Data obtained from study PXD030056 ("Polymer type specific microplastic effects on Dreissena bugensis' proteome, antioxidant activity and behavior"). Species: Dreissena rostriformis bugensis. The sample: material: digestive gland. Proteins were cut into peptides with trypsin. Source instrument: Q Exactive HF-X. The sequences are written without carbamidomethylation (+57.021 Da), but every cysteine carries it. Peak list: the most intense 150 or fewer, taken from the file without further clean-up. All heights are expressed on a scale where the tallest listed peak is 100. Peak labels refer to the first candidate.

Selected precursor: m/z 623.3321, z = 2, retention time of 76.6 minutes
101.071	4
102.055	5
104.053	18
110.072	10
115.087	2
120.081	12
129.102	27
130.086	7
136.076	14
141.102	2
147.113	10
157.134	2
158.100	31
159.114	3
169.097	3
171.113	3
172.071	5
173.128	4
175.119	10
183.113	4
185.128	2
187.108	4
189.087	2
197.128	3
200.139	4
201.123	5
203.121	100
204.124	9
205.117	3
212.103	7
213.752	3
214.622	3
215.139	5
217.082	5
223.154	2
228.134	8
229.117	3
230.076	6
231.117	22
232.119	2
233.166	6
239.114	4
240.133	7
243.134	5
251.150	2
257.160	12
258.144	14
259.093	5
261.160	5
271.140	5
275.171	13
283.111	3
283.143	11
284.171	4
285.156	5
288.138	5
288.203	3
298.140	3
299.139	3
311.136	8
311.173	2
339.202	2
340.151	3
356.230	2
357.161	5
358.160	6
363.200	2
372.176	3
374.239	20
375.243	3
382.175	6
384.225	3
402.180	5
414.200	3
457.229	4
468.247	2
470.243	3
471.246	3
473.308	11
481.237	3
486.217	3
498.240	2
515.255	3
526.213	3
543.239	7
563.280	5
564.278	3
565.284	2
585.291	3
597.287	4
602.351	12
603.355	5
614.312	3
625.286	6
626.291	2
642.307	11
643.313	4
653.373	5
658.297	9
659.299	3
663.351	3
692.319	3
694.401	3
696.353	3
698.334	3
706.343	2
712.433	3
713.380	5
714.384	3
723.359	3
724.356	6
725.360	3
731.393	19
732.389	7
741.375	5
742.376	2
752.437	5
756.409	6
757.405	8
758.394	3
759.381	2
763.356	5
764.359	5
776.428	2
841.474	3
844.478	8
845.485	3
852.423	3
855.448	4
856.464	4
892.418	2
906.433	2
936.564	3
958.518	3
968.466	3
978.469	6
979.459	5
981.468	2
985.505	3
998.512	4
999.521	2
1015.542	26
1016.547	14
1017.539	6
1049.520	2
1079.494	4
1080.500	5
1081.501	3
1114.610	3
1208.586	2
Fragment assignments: 101.071 is imm. Q, 102.055 is imm. E, 104.053 is imm. M, 129.102 is y1-H2O, 130.086 is y1-NH3, 147.113 is y1, 172.071 is int(GN), 200.139 is int(NI-CO), 201.123 is int(EV-CO), 203.121 is a2, 204.124 is a2 isotope, 215.139 is int(IE-CO), 228.134 is int(NI), 229.117 is int(EV), 231.117 is b2, 232.119 is b2 isotope, 243.134 is int(IE), 257.160 is y2-H2O, 258.144 is y2-NH3, 259.093 is int(EE), 271.140 is int(VGN), 275.171 is y2, 285.156 is int(GNI), 288.138 is b3, 340.151 is int(EEV-H2O), 356.230 is y3-H2O, 358.160 is int(EEV), 372.176 is int(IEE), 374.239 is y3, 375.243 is y3 isotope, 384.225 is int(VGNI), 402.180 is b4, 414.200 is int(GNIE), 457.229 is int(EEVV), 471.246 is y8-NH3++, 473.308 is y4, 486.217 is int(NIEE), 498.240 is b5-NH3, 602.351 is y5, 603.355 is y5 isotope, 713.380 is y6-H2O, 714.384 is y6-H2O isotope, 731.393 is y6, 844.478 is y7, 845.485 is y7 isotope, 958.518 is y8, 998.512 is y9-NH3, 999.521 is y9-NH3 isotope, 1015.542 is y9, 1016.547 is y9 isotope, 1114.610 is y10
Putative peptide: MVGNIEEVVQK [near certain]
PTMs: none
Elemental formula: C53H92N14O18S
Mass error: +5.0 ppm
Precursor neutral mass: 1244.650 Da
Specificity: one end was not made by the enzyme